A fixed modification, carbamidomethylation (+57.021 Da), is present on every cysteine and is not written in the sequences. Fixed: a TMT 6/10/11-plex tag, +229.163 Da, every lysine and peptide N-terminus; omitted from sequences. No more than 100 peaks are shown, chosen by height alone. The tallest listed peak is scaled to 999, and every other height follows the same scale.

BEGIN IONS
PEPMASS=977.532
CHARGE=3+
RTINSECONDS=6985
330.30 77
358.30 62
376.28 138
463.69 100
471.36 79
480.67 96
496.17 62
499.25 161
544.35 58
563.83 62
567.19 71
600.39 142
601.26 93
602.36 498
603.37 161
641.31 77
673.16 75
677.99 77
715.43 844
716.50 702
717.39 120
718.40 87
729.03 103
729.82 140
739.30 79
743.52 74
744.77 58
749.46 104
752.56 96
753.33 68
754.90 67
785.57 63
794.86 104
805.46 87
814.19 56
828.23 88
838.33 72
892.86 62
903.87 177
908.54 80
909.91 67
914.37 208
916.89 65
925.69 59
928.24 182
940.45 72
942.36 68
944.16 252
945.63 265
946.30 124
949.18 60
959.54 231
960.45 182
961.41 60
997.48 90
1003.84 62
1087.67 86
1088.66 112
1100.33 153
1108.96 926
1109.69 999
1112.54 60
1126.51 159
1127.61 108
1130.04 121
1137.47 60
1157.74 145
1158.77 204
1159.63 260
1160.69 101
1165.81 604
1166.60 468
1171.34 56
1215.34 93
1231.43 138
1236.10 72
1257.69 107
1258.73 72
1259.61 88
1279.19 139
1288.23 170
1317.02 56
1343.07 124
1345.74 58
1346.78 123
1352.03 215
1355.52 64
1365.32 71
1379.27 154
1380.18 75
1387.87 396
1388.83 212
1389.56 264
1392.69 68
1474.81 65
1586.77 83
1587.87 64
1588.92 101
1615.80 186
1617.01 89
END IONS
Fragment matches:
- y1 +K, 376.28
- y3 +PE, 602.36
- y4 +K, 959.54
- y5 +Q, 1087.67
- y5^2, 544.35
- y6 +A, 1158.77
- y16^2, 1108.96
- b2 +QL, 471.36
- b3 +E, 600.39
- b4 +D, 715.43
- b7 +PNA, 997.48
- b8 +E, 1126.51
- b12, 1586.77
- b6-18, 908.54
- a1, 330.30
- y7 or b9, 1257.69
- y3 13C, 603.37
- b8 13C, 1127.61
- b12 13C, 1587.87
Proposed sequence: QLEDPNAEMSELSVAQKPEK - 99%
Mods: only the fixed ones
Theoretical neutral mass: 2929.5675 Da
Explained intensity: 27%
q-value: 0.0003
Organism: Homo sapiens

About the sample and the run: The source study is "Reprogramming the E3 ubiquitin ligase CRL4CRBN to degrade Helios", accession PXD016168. Organism(s): Homo sapiens. Conditions of this sample: run type: fraction series; strain: Jurkat; material: cells; health: T-cell acute lymphoblastic leukemia cell line; time: 4 hours; tmt channels: vehicle (DMSO) x3, ALV1 1 µM, ALV2 1 µM; fraction: 7. Proteins were digested with trypsin. Fragmentation was carried out by CID, with Orbitrap Fusion Lumos as the instrument. MS2 resolution: low (0.5 m/z tolerance).